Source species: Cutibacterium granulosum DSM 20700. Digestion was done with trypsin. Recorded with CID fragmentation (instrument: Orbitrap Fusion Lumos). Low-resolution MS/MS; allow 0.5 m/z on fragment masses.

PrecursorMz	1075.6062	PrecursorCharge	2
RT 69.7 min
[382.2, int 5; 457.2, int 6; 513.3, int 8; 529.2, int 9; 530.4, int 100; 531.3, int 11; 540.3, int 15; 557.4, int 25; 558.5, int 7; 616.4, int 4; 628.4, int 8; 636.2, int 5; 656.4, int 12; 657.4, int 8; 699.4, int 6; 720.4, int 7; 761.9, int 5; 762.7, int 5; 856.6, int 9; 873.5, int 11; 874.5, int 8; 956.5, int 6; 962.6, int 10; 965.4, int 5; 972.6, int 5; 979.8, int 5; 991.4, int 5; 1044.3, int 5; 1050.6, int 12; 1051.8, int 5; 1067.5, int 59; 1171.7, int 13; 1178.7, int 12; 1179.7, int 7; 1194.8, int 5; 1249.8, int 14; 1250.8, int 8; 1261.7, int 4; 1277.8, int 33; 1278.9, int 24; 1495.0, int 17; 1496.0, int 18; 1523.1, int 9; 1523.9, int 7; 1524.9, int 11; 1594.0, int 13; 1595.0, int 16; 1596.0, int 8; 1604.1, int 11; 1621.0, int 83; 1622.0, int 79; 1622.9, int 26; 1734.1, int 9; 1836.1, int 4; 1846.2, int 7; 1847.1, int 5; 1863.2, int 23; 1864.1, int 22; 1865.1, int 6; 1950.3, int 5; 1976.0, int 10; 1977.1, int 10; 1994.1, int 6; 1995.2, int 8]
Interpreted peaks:
  530.4 y4
  873.5 y7
  972.6 y8
  1171.7 y10
  699.4 y12(2+)
  1495.0 y13
  1594.0 y14
  1994.1 y18
  557.4 b5
  656.4 b6
  979.8 b9
  1050.6 b10
  1178.7 b11
  1277.8 b12
  1621.0 b15
  1734.1 b16
  1863.2 b17
  1976.0 b18
  513.3 y4-NH3
  540.3 b5-NH3
  962.6 b9-NH3
  1846.2 b17-NH3
  1249.8 a12
  1067.5 precursor-NH3(2+)
  531.3 y4 iso1
  558.5 b5 iso1
  1051.8 b10 iso1
  1179.7 b11 iso1
  1278.9 b12 iso1
  1496.0 y13 iso1
  1622.0 b15 iso1
  1847.1 b17-NH3 iso1
  1864.1 b17 iso1
  1995.2 y18 iso1
Hits:
* RLGTEVPLLAQVPMDIELR - 99%
Calculated monoisotopic mass: 2149.1929 Da; Precursor error: +2.3 ppm; Explained intensity: 75%; Observed mass: 2149.198 Da; Residues the ladder does not order: L2-E5, P13-D15